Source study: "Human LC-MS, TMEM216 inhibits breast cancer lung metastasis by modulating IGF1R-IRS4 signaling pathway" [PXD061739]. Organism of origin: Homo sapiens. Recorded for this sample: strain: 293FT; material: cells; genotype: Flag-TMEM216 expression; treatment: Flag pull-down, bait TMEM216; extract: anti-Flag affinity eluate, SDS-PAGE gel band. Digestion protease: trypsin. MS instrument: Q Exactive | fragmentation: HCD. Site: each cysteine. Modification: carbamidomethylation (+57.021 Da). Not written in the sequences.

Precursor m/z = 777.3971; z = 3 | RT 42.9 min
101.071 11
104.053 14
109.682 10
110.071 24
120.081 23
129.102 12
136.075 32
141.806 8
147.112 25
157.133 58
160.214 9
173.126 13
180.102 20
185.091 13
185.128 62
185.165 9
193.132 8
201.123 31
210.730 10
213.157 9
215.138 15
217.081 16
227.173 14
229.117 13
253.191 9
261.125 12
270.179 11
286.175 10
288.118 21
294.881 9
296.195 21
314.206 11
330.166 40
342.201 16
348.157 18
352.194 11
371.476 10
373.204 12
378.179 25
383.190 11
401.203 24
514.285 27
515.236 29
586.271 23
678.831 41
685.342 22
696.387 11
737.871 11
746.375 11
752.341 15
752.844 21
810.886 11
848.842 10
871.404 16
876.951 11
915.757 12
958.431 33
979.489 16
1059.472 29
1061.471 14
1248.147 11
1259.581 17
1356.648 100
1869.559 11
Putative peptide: LATDLLSLM(+15.99)PSLTSGEVAHCAK, almost certain
Elemental formula: C99H168N26O34S2; Error: +1.6 ppm; Explained intensity: 73%; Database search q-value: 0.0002; Organism: Homo sapiens
Peak labels: 104.053: imm. M; 110.071: imm. H; 129.102: y1-H2O; 147.112: y1; 157.133: a2; 185.091: int(PS); 185.128: b2; 201.123: y2-NH3; 215.138: int(LT); 217.081: int(TD); 227.173: int(LL); 229.117: int(DL); 261.125: int(LM(+15.99)); 286.175: b3; 288.118: int(ATD); 296.195: int(LLS-H2O); 314.206: int(LLS); 330.166: int(TDL); 342.201: int(DLL); 348.157: int(SLM(+15.99)); 373.204: a4; 378.179: y3; 383.190: b4-H2O; 401.203: b4; 514.285: b5; 515.236: y4; 586.271: y5; 678.831: y13^2; 685.342: y6; 696.387: b7-H2O; 752.341: y14^2; 752.844: y14^2 M+1; 871.404: y8; 958.431: y9; 1059.472: y10; 1259.581: y12; 1356.648: y13